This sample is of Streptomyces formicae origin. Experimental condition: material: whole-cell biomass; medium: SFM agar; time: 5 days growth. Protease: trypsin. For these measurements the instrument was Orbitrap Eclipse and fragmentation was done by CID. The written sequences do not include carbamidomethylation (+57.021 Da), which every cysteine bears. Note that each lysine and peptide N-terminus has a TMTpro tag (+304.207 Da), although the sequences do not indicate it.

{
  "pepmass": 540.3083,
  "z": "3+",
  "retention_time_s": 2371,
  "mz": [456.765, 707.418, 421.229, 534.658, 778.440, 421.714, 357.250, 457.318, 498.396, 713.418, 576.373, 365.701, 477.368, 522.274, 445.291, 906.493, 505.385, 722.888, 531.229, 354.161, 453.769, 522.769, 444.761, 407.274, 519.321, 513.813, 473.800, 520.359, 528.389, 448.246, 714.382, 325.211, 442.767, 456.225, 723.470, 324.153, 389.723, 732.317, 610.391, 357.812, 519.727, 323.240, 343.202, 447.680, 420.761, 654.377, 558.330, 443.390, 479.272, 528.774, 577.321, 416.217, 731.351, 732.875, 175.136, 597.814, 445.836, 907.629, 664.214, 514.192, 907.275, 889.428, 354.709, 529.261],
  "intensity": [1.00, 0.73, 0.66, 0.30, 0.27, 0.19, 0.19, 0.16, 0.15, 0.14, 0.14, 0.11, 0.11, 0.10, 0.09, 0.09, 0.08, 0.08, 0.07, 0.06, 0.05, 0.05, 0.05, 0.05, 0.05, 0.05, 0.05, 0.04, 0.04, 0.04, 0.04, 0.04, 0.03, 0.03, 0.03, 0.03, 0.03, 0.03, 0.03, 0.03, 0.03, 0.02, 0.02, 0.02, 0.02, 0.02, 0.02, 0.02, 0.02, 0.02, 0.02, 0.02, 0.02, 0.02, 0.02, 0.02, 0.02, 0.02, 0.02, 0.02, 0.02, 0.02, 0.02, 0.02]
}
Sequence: LSAHQAPGQLHR
ID confidence: near certain
Next best: none
PTMs: only the fixed ones
Molecular formula: C64[13C]7H116N22[15N]2O19
Calculated monoisotopic mass: 1617.9024 Da
Share of listed intensity explained: 46%
Bond coverage: 7 of 11
From protein: Isopentenyl-diphosphate Delta-isomerase (idi, A0A291QK94)
Residues: 38-49
Taxon: Streptomyces formicae
Annotated peaks: y6 at 707.42, y7 at 778.44, y7(2+) at 389.72, y8 at 906.49, y9(2+) at 522.27, b3 at 576.37, b4 at 713.42, b6(2+) at 456.77, b9(2+) at 597.81, b10(2+) at 654.38, b11(2+) at 722.89, b6-17(2+) at 448.25, b11-17(2+) at 714.38, y9(2+) isotope at 522.77